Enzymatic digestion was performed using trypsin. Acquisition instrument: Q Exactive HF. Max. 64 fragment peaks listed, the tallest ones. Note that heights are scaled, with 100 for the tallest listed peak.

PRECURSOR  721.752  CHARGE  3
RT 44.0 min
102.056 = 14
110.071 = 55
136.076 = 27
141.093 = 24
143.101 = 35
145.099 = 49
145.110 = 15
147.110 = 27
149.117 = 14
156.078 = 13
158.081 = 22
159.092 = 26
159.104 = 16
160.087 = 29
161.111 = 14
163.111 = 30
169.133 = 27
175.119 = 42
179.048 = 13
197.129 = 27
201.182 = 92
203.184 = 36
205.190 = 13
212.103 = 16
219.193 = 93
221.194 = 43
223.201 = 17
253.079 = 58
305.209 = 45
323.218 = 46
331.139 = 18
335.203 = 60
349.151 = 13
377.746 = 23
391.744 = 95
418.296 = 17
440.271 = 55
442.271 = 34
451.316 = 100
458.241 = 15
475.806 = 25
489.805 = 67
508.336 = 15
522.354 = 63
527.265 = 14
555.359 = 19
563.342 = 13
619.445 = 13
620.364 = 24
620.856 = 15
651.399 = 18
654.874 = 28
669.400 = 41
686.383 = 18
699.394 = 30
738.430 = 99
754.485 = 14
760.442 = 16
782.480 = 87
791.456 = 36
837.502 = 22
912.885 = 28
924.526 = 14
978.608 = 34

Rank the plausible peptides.
[iTRAQ8plex]-HLNLPVFNSVSEAK[iTRAQ8plex] (confidence 99%)

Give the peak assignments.
102.056: imm E; 110.071: imm H; 169.133: internal PV-CO; 197.129: internal PV; 331.139: internal FNS-H2O; 335.203: b3++; 349.151: internal FNS; 391.744: b4++; 440.271: b5++; 442.271: b1; 451.316: y1; 458.241: internal PVFN; 489.805: b6++; 522.354: y2; 555.359: b2; 563.342: b7++; 620.364: b8++; 651.399: y3; 654.874: b9-H2O++; 669.400: b3; 738.430: y4; 754.485: a4; 782.480: b4; 837.502: y5; 924.526: y6; 978.608: b6

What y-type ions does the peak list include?
y1, y2, y3, y4, y5 and y6.